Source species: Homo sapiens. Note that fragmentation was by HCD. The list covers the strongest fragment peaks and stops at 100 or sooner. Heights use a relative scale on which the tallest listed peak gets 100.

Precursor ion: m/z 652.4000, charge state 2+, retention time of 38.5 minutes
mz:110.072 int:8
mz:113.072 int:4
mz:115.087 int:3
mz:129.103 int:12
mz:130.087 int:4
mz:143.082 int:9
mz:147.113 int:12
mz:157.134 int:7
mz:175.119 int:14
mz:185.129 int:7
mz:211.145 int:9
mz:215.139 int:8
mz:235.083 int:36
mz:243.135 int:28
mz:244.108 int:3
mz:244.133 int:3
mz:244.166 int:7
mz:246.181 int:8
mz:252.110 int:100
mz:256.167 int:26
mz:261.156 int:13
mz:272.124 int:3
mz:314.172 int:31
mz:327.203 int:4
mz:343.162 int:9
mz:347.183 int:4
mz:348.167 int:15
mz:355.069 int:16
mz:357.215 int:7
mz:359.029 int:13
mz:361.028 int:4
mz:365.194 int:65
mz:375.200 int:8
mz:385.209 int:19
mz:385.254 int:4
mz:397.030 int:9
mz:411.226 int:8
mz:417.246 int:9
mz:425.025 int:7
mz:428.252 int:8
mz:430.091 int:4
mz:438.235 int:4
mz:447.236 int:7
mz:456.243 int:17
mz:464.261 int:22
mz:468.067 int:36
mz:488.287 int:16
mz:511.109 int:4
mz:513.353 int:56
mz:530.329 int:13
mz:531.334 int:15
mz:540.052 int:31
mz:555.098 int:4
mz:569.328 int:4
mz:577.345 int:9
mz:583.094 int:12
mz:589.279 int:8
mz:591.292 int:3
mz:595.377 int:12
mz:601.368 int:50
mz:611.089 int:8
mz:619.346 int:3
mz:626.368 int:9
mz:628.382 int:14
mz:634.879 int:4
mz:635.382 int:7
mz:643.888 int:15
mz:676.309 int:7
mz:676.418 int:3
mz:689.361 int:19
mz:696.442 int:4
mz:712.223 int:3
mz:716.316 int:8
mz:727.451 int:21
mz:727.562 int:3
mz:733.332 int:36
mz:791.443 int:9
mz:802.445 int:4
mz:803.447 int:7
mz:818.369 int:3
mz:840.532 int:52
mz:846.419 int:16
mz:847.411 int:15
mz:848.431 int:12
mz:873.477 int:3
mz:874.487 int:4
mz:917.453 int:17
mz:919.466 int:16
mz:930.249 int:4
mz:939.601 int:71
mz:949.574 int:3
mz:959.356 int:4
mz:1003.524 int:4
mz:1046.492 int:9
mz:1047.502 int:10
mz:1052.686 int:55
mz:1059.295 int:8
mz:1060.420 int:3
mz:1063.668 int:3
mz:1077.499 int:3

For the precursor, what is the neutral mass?
1302.785 Da; that is (m/z − 1.00728) times 2.

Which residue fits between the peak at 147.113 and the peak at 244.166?
The separation is 97.053, consistent with proline (P) at residue mass 97.053.

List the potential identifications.
  NHLVLVDLRPK (0.99)

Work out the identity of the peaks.
252.11 = b2+, 939.60 = y8+, 365.19 = b3+, 513.35 = y4+, 1052.69 = y9+, 840.53 = y7+, 235.08 = b2-NH3+, 464.26 = b4+, 727.45 = y6+, 643.89 = p-NH3++, 348.17 = b3-NH3+, 628.38 = y5+, 129.10 = y1-H2O+, 595.38 = y10++, 147.11 = y1+, 577.35 = b5+, 791.44 = b7+, 110.07 = imm H, 447.24 = b4-NH3+, 244.17 = y2+, 130.09 = y1-NH3+, 347.18 = b3-H2O+, 676.42 = b6+

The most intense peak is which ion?
The ion b2+ accounts for m/z 252.110: the first 2 residues (NH), charge 1+.